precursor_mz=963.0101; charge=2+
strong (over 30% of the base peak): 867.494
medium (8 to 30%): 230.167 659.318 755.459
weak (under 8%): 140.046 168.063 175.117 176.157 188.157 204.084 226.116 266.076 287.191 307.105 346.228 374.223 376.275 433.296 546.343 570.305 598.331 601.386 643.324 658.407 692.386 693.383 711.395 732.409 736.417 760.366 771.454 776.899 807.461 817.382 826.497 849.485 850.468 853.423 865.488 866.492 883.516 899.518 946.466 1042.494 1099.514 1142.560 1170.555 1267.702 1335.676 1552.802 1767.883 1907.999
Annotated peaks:
| m/z | ion |
|---|---|
| 376.275 | y1 +K[TMT6plex] |
| 433.296 | y2 +G |
| 601.386 | y4 +PA |
| 658.407 | y5 +G |
| 755.459 | y6 +P |
| 826.497 | y7 +A |
| 883.516 | y8 +G |
| 287.191 | b1 +[TMT6plex]-G |
| 374.223 | b2 +S |
| 659.318 | b5 +P[Oxidation]GD |
| 760.366 | b6 +T |
| 817.382 | b7 +G |
| 1042.494 | b9 +PQ |
| 1099.514 | b10 +G |
| 1170.555 | b11 +A |
| 866.492 | y8-NH3 |
| 346.228 | a2 |
| 1142.560 | a11 |
| 226.116 | GAP internal |
| 230.167 | cleaved tag |
Best match: [TMT6plex]-GSP[Oxidation]GDTGPQGAPGPAGK[TMT6plex]
Confidence: 70%
Close rivals: something else (prob. 30%)

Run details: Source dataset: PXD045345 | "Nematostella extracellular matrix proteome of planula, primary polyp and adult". The sample analysed here came from Nematostella vectensis. The sample: material: decellularized mesoglea (extracellular matrix). The peptides result from digestion with trypsin. Instrument used: Q Exactive.